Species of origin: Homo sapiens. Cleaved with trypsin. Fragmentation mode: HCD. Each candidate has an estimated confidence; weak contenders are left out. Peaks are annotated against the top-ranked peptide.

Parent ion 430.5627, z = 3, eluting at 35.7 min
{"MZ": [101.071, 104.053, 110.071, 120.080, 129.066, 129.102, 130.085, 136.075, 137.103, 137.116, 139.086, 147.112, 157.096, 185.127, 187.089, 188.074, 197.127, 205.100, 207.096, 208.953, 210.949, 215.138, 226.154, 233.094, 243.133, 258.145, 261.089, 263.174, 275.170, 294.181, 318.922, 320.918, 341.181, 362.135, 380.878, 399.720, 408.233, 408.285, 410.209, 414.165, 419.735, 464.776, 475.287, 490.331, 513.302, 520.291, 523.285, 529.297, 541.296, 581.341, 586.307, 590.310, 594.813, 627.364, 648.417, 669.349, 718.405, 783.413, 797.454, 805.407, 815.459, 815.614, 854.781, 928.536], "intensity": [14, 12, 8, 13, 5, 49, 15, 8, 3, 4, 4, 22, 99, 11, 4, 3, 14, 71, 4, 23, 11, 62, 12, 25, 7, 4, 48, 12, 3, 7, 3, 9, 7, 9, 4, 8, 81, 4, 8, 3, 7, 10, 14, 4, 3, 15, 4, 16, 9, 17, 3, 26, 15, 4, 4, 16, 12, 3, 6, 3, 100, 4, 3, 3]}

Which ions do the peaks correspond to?
y1 (147.11), y2 (275.17), y4 (475.29), y5 (590.31), y6 (718.41), y7 (815.46), y7++ (408.23), y8 (928.54), y8++ (464.78), y9++ (529.30), y10++ (594.81), b2 (233.09), b3 (362.14), y1-H2O (129.10), y1-NH3 (130.09), y2-NH3 (258.15), y7-H2O (797.45), y7-NH3++ (399.72), y9-H2O++ (520.29), y10-NH3++ (586.31), a2 (205.10), int(EI-CO) (215.14), int(PK) (226.15), int(EI) (243.13), int(ME) (261.09), int(PKD) (341.18), int(PKDSL) (541.30), int(PKDSLQ) (669.35), Q immonium (101.07), M immonium (104.05)

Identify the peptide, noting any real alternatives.
TMEIPKDSLQK
Estimated confidence: 0.99

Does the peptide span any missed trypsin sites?
Yes, 1; the enzyme did not cut after K6.

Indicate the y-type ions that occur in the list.
y1, y2, y4, y5, y6, y7, y8, y9 and y10.

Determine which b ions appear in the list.
b2 and b3.

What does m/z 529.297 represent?
m/z 529.297 is y9++: the last 9 residues (EIPKDSLQK), charge 2+.